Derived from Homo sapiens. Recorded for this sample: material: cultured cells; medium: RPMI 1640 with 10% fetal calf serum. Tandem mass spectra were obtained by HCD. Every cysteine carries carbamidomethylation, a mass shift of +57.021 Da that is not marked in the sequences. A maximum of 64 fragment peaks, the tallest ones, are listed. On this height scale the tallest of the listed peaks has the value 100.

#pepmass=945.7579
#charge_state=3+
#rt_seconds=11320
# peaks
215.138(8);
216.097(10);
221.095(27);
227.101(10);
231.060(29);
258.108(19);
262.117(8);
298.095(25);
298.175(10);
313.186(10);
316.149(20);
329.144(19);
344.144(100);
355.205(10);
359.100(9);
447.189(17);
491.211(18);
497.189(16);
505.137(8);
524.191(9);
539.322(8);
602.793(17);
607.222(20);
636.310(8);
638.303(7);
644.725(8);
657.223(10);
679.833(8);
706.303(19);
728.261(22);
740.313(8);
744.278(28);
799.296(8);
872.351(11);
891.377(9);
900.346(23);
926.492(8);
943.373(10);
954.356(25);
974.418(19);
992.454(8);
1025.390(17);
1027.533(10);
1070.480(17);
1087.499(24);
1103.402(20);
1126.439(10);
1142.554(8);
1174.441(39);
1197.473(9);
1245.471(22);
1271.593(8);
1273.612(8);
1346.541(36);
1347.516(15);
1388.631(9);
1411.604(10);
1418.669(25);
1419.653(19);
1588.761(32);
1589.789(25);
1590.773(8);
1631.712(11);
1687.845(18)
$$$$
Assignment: DDLFNTNATIVATLTAACAQHCPEAM
Match confidence: 99%
Calculated mass: 2834.2674 Da | Precursor mass error: -5.5 ppm | Backbone bonds with an ion: 15 of 25 | Protein match: Malate dehydrogenase, mitochondrial (MDH2, P40926) | Location: 111-136
Ion assignments:
- internal TI, 215.138
- internal NT, 216.097
- y2, 221.095
- internal PE, 227.101
- b2, 231.060
- internal FN, 262.117
- internal HC, 298.095
- a3, 316.149
- b3, 344.144
- y4, 447.189
- b4, 491.211
- internal CAQH, 497.189
- internal HCPE, 524.191
- y5, 607.222
- b6, 706.303
- y6, 744.278
- b8, 891.377
- y8, 943.373
- b9-H2O, 974.418
- b10-H2O, 1087.499
- y9, 1103.402
- y10, 1174.441
- y11, 1245.471
- y12, 1346.541
- b15, 1590.773
- y15, 1631.712